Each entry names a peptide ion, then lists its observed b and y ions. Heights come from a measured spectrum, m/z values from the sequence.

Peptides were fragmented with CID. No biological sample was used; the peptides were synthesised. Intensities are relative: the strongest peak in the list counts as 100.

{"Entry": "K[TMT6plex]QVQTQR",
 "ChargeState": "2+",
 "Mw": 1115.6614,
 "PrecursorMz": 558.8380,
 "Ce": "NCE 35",
 "peaks": [[713.451,100,"b4"],[486.324,68,"b2"],[585.392,66,"b3"],[942.557,61,"b6"],[532.284,48,"y4"],[814.498,25,"b5"],[631.352,20,"y5"],[175.119,15,"y1"],[303.178,10,"y2"],[404.225,7,"y3"],[759.411,4,"y6"],[407.753,2,"b5++"],[266.646,1,"y4++"],[380.209,1,"y6++"],[471.782,1,"b6++"]]}

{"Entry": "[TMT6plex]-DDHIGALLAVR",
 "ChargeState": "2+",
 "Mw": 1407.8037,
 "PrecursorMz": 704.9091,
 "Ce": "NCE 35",
 "peaks": [[949.594,100,"y9"],[460.224,89,"b2"],[597.283,33,"b3"],[345.224,27,"y3"],[1064.594,26,"b8"],[617.853,22,"b10++"],[476.258,20,"b7++"],[419.716,19,"b6++"],[812.535,18,"y8"],[532.801,14,"b8++"],[568.319,14,"b9++"],[699.451,12,"y7"],[1234.699,11,"b10"],[838.426,10,"b6"],[532.814,9,"y10++"],[321.719,7,"y6++"],[767.389,7,"b5"],[1135.631,7,"b9"],[458.309,6,"y4"],[571.393,6,"y5"],[951.510,6,"b7"],[642.430,5,"y6"],[384.198,4,"b5++"],[475.301,4,"y9++"],[710.367,2,"b4"],[274.187,1,"y2"]]}

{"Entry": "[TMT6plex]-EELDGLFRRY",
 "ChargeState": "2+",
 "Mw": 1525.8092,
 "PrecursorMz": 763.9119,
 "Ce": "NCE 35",
 "peaks": [[716.366,100,"b4"],[811.457,63,"y6"],[673.375,58,"b9++"],[754.436,44,"y5"],[488.255,7,"b2"],[359.213,5,"b1"],[595.324,5,"b8++"],[601.339,4,"b3"],[406.232,3,"y6++"],[584.809,3,"y9++"],[1189.641,3,"b8"],[338.182,2,"y2"],[886.472,2,"b6"],[1033.540,2,"b7"],[1039.568,2,"y8"],[494.283,1,"y3"],[1168.611,1,"y9"]]}

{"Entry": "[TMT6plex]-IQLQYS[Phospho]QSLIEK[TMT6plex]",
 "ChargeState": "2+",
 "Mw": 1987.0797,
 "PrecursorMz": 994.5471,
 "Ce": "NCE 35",
 "peaks": [[376.276,100,"y1"],[712.456,91,"b4"],[505.318,67,"y2"],[618.402,63,"y3"],[875.519,63,"b5"],[818.518,56,"y5"],[584.397,53,"b3"],[471.313,51,"b2"],[473.792,47,"y6++"],[731.486,42,"y4"],[1612.818,33,"b11"],[343.254,23,"b1"],[823.424,19,"y11++"],[1483.776,16,"b10"],[1113.575,14,"y7"],[1276.639,14,"y8"],[1517.781,14,"y10"],[638.823,12,"y8++"],[1042.517,7,"b6"],[1170.576,7,"b7"],[1404.697,7,"y9"],[1645.840,7,"y11"],[702.852,5,"y9++"],[759.394,5,"y10++"],[1257.608,5,"b8"],[557.291,2,"y7++"]]}

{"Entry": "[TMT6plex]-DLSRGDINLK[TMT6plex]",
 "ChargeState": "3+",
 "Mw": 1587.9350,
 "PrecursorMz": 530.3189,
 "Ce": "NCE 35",
 "peaks": [[716.487,100,"y4"],[437.235,78,"b6++"],[622.880,28,"y9++"],[376.276,20,"y1"],[603.403,13,"y3"],[458.281,10,"b2"],[489.360,10,"y2"],[345.197,9,"b1"],[550.799,9,"b8++"],[351.211,5,"b4++"],[493.777,5,"b7++"],[607.341,5,"b9++"],[444.771,4,"y6++"],[545.313,4,"b3"],[566.338,4,"y8++"],[888.535,3,"y6"],[358.747,2,"y4++"],[831.514,2,"y5"],[873.463,2,"b6"],[379.722,1,"b5++"],[522.822,1,"y7++"]]}

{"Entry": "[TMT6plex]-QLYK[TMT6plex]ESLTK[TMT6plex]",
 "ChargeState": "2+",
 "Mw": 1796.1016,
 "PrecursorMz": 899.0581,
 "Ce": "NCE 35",
 "peaks": [[376.276,100,"y1"],[677.440,17,"y4"],[720.447,15,"y8++"],[477.323,13,"y2"],[1120.677,13,"b5"],[1439.887,11,"y8"],[711.424,8,"b8++"],[806.482,8,"y5"],[1163.740,8,"y6"],[1320.793,8,"b7"],[1326.803,8,"y7"],[1421.840,8,"b8"],[582.374,7,"y6++"],[991.634,7,"b4"],[358.229,6,"b1"],[471.313,6,"b2"],[634.376,6,"b3"],[590.407,5,"y3"],[663.905,5,"y7++"],[1207.709,5,"b6"],[560.842,2,"b5++"],[660.900,2,"b7++"],[339.223,1,"y4++"],[403.745,1,"y5++"],[496.321,1,"b4++"],[604.358,1,"b6++"]]}